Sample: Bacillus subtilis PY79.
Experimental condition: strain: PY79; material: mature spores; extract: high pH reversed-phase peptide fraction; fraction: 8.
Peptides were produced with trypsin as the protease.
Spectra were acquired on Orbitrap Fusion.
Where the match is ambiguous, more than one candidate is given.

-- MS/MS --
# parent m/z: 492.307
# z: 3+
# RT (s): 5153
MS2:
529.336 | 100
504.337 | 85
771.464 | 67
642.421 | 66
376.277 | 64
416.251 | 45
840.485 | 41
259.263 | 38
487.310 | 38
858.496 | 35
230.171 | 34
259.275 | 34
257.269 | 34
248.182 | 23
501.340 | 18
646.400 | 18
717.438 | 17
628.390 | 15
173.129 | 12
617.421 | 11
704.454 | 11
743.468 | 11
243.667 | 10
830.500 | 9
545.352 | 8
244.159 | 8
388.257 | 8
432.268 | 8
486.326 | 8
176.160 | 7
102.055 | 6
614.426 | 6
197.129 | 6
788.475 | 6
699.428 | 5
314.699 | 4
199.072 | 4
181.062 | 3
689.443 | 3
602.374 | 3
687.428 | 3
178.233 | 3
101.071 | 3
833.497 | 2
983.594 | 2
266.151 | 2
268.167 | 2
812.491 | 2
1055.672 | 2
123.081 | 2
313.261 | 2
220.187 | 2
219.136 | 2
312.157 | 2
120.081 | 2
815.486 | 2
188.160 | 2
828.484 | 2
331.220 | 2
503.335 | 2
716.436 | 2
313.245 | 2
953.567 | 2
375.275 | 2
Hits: {"(tmt)-WLLESLQK(tmt)": "very strong, 99%"}
Explained intensity: 70%
Bonds covered: 7 of 7
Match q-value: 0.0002
Order taken from the database: none
Fragment ions: immonium Q at 101.071, immonium E at 102.055, tag ion at 230.171, y2-NH3^2 at 244.159, y1 at 376.277, a1 at 388.257, b1 at 416.251, y2-H2O at 486.326, y2-NH3 at 487.310, a2 at 501.340, y2 at 504.337, b2 at 529.336, a3 at 614.426, y3 at 617.421, b3 at 642.421, y4-NH3 at 687.428, y4 at 704.454, a4 at 743.468, b4 at 771.464, y5-H2O at 815.486, a5 at 830.500, y5 at 833.497, b5-H2O at 840.485, b5 at 858.496, b6-H2O at 953.567